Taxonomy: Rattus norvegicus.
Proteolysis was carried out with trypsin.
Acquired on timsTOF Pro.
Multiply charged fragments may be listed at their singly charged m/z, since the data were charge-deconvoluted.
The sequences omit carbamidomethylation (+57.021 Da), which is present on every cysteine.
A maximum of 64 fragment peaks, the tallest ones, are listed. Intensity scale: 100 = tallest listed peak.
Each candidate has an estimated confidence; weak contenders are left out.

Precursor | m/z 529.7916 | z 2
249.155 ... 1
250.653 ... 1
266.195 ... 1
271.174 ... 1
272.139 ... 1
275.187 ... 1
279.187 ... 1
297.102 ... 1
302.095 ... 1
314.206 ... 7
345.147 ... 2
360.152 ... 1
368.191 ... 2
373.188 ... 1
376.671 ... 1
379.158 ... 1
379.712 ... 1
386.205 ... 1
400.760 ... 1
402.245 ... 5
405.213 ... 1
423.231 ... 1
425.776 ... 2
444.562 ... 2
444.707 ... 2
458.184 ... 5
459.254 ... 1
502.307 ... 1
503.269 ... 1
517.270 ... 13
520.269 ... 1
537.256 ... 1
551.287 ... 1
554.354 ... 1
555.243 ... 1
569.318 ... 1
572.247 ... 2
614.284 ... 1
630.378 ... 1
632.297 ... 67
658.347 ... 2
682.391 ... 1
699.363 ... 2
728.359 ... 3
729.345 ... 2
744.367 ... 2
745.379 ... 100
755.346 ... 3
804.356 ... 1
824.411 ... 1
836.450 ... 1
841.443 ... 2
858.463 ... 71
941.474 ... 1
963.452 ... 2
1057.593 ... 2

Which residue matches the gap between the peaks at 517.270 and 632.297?
Between the peaks lies a gap of 115.027, matching aspartate (D), for which the residue mass is 115.027.

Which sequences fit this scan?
{"SLLLDDNIR": "firm, 99%"}

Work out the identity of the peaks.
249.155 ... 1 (none)
250.653 ... 1 (none)
266.195 ... 1 (none)
271.174 ... 1 (y2-NH3)
272.139 ... 1 (none)
275.187 ... 1 (none)
279.187 ... 1 (none)
297.102 ... 1 (none)
302.095 ... 1 (none)
314.206 ... 7 (b3)
345.147 ... 2 (none)
360.152 ... 1 (none)
368.191 ... 2 (none)
373.188 ... 1 (none)
376.671 ... 1 (none)
379.158 ... 1 (none)
379.712 ... 1 (none)
386.205 ... 1 (none)
400.760 ... 1 (none)
402.245 ... 5 (y3)
405.213 ... 1 (none)
423.231 ... 1 (none)
425.776 ... 2 (none)
444.562 ... 2 (none)
444.707 ... 2 (none)
458.184 ... 5 (internal LDDN)
459.254 ... 1 (none)
502.307 ... 1 (none)
503.269 ... 1 (none)
517.270 ... 13 (y4)
520.269 ... 1 (none)
537.256 ... 1 (none)
551.287 ... 1 (none)
554.354 ... 1 (none)
555.243 ... 1 (none)
569.318 ... 1 (none)
572.247 ... 2 (none)
614.284 ... 1 (y5-H2O)
630.378 ... 1 (none)
632.297 ... 67 (y5)
658.347 ... 2 (none)
682.391 ... 1 (none)
699.363 ... 2 (none)
728.359 ... 3 (y6-NH3)
729.345 ... 2 (none)
744.367 ... 2 (none)
745.379 ... 100 (y6)
755.346 ... 3 (none)
804.356 ... 1 (none)
824.411 ... 1 (none)
836.450 ... 1 (none)
841.443 ... 2 (y7-NH3)
858.463 ... 71 (y7)
941.474 ... 1 (none)
963.452 ... 2 (none)
1057.593 ... 2 (none)

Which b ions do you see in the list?
b3.